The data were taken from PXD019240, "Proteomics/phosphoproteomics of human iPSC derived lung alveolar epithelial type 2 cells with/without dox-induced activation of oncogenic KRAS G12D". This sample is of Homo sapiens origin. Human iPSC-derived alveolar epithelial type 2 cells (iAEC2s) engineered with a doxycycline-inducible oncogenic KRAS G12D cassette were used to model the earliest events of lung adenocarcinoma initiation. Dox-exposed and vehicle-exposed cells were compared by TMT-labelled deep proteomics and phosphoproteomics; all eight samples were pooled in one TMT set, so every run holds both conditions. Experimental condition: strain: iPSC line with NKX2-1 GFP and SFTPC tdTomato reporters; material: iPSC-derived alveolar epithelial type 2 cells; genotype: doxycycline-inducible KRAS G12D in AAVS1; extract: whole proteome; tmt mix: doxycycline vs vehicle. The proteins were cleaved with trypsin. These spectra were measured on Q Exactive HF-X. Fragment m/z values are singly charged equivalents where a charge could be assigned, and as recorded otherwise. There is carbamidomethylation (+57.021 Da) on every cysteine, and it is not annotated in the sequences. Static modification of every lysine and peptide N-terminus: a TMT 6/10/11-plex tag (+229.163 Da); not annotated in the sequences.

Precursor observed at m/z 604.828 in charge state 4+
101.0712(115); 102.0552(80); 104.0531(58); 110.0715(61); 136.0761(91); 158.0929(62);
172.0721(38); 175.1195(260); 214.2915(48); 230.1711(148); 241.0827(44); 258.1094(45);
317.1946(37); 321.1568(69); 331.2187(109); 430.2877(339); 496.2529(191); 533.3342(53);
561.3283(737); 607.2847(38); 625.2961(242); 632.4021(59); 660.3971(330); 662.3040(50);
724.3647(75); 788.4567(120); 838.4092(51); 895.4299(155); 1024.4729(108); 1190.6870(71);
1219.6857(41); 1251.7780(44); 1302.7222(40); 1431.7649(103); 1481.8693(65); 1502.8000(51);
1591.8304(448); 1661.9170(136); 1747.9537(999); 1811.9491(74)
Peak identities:
  175.1195 y1
  230.1711 intact tag
  101.0712 immonium Q
  102.0552 immonium E
  1481.8693 y10
  158.0929 y1-NH3
  110.0715 immonium H
  104.0531 immonium M
  662.3040 b4
  1251.7780 y8
ID: AMDDSSVTEHQKVELLR [highly likely]
Modifications: only the fixed ones
Chemical formula: C97[13C]8H176N26[15N]2O34S
Theoretical neutral mass: 2415.2834 Da
Bonds covered: 4 of 16
Protein match: Carnitine O-acetyltransferase (CRAT, P43155)
Protein positions: 481-497
Protein's organism: Homo sapiens